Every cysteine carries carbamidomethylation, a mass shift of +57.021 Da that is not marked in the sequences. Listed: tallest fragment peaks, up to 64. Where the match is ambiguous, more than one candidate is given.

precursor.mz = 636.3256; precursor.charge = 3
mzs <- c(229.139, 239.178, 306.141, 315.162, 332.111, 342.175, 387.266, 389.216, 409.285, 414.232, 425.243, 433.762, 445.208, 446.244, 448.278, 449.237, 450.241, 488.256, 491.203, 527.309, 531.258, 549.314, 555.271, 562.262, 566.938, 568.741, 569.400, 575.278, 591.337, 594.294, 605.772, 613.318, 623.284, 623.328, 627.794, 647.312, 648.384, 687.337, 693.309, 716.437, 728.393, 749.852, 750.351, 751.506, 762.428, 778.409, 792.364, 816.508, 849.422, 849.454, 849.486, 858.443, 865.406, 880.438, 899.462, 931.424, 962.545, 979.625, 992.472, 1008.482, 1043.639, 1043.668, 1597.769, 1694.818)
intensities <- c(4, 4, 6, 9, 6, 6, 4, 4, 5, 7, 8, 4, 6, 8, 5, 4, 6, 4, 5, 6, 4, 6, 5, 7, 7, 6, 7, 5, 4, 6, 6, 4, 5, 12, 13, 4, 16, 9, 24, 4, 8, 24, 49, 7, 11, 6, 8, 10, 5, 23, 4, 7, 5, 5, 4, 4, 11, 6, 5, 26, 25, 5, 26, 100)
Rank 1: VLPVLDFDGAAADEYRR
Est. probability: 99%
Other contenders: -
Backbone bonds with an ion: 8 of 16 | Taxon: Caulobacter vibrioides | Observed mass: 1905.955 Da | Stretches of unproven order: V1-L2, D6-F7, G9-A10, A11-D13, E14-R17
Assignments:
b4 409.285
internal PVLD 425.243
y10²⁺ 562.262
y4 623.328
internal PVLDFD 687.337
y12²⁺ 693.309
y13²⁺ 749.852
y6-NH3 792.364
y7 880.438
y9 1008.482
y14 1597.769
y15 1694.818

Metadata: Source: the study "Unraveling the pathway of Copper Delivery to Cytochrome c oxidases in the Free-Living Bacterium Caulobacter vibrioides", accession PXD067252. This sample is of Caulobacter vibrioides NA1000 origin. Peptides were generated by digestion with trypsin. MS/MS acquired on timsTOF Pro.